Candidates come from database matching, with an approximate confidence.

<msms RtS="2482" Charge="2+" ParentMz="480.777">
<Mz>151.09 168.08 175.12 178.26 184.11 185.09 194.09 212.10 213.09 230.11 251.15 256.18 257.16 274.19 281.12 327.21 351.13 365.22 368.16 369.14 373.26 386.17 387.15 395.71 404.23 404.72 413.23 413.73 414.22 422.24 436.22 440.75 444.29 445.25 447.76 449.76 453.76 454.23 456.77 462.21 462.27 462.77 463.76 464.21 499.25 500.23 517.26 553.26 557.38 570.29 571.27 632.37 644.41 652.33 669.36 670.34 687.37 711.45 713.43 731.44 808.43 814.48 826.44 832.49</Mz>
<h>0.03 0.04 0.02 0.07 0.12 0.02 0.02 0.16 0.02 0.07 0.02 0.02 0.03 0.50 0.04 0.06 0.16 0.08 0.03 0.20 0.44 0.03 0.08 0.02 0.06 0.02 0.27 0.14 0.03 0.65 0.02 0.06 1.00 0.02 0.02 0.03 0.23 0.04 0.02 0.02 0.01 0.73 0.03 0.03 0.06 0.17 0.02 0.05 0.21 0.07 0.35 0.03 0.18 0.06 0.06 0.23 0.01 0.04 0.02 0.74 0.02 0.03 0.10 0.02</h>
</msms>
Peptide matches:
#1 QTSSLAVRV | 0.99
PTMs: none
Chemical formula: C40H73N13O14
Backbone bonds with an ion: 8 of 8
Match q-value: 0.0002
Protein: SCY1-like protein 2 (SCYL2, Q6P3W7)
Taxon: Homo sapiens
Fragment assignments: 212.10 = b2-18, 213.09 = b2-17, 230.11 = b2, 256.18 = y2-18, 257.16 = y2-17, 274.19 = y2, 327.21 = int. AVR, 373.26 = y3, 386.17 = b4-18, 387.15 = b4-17, 413.23 = b8-18^2, 413.73 = b8-17^2, 422.24 = b8^2, 444.29 = y4, 499.25 = b5-18, 500.23 = b5-17, 517.26 = b5, 557.38 = y5, 570.29 = b6-18, 571.27 = b6-17, 644.41 = y6, 669.36 = b7-18, 670.34 = b7-17, 687.37 = b7, 713.43 = y7-18, 731.44 = y7, 814.48 = y8-18, 826.44 = b8-17, 832.49 = y8

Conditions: Organism of origin: Homo sapiens. The sample: material: brain tumor tissue; clinical group: medulloblastoma; extract: HLA class I immunoprecipitation (W6/32). Digestion: none; peptides measured without protease treatment. Mass spectrometer Orbitrap Fusion Lumos, fragmentation CID.